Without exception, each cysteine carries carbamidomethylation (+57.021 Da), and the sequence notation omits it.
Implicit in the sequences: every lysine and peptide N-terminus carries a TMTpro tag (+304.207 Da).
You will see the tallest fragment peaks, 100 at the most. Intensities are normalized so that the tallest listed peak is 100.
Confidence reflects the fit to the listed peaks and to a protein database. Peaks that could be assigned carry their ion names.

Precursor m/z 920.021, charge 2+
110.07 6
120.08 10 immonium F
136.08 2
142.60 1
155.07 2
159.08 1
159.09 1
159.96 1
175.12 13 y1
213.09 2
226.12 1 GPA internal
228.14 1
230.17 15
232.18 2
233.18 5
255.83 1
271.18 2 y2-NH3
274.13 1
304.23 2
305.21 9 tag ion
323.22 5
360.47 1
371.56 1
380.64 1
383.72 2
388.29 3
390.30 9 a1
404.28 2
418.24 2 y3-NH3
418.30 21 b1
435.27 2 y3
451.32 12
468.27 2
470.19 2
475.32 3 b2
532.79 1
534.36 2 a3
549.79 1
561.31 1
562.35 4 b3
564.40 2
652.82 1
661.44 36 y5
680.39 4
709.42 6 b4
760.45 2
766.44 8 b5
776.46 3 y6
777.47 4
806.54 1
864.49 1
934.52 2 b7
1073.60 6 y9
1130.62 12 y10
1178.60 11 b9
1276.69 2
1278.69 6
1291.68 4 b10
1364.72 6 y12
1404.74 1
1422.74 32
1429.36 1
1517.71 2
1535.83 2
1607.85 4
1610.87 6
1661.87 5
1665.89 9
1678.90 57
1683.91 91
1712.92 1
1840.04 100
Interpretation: IGSFGPAEDLLFLR
Estimated confidence: confident, 99%
Theoretical neutral mass: 1838.0263 Da
Matched intensity: 29%
Measured neutral mass: 1838.027 Da
Residues the ladder does not order: P6-A7, F12-L13

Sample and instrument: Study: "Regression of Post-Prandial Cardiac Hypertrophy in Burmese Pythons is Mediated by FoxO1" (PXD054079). The origin of the sample is Python bivittatus. Cleaved with trypsin. Spectra were acquired on Q Exactive HF-X. Note that fragments of known charge are reported as if singly charged.